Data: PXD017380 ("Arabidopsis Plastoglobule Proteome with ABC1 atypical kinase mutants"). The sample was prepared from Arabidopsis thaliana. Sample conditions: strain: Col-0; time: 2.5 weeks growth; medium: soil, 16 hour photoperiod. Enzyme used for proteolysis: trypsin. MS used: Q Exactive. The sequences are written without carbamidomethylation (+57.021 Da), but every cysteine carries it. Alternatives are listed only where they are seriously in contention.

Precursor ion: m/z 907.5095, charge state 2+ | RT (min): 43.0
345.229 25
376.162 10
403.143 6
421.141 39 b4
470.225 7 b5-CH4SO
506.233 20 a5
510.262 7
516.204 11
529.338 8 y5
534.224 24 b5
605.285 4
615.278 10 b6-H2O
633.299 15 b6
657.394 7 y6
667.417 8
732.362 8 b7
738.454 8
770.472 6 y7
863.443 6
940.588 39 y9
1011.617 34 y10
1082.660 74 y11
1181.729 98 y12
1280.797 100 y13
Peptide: SAM(+15.99)DIVVAAGLLQLAPTK
Probability: 99%
Other contenders: -
Modifications: oxidation on M3
Chemical formula: C80H140N20O25S
Intensity explained: 85%
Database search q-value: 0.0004
Neutral mass: 1813.004 Da